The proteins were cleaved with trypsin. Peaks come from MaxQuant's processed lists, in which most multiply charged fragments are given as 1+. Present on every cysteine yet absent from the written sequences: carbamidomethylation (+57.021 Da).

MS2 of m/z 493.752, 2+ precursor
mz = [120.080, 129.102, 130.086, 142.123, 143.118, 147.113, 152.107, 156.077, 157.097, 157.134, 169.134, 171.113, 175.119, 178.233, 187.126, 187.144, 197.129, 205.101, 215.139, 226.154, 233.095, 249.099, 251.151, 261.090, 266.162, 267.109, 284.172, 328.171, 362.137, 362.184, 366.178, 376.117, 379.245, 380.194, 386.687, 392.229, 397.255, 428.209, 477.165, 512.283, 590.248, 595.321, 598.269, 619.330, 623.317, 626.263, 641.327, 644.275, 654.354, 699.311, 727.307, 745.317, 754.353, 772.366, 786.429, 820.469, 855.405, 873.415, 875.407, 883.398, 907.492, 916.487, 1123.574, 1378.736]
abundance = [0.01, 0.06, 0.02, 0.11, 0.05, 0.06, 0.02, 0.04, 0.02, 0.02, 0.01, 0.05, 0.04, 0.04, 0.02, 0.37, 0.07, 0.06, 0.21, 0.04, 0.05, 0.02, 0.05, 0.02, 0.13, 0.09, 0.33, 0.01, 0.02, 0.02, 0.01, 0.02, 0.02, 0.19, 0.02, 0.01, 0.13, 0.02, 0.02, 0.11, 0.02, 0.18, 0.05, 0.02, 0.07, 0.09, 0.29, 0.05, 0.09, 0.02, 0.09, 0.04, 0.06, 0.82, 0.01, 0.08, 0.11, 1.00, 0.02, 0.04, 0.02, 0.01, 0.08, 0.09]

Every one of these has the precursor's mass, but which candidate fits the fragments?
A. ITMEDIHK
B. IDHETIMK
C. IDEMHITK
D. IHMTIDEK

Pick A, ITMEDIHK.

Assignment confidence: 0.99
Annotation: 873.415 (y7) | 772.366 (y6) | 187.144 (a2) | 284.172 (y2) | 641.327 (y5) | 215.139 (b2) | 266.162 (y2-H2O) | 397.255 (y3) | 512.283 (y4) | 855.405 (y7-H2O) | 197.129 (b2-H2O) | 623.317 (y5-H2O) | 129.102 (y1-H2O) | 205.101 (internal TM-CO) | 147.113 (y1) | 754.353 (y6-H2O) | 233.095 (internal TM) | 251.151 (internal IH) | 376.117 (internal MED) | 379.245 (y3-H2O) | 386.687 (y6++) | 362.137 (internal TME) | 477.165 (internal TMED) | 590.248 (b5) | 261.090 (internal ME) | 130.086 (y1-NH3) | 428.209 (y7-H2O++) | 366.178 (internal DIH) | 328.171 (b3-H2O)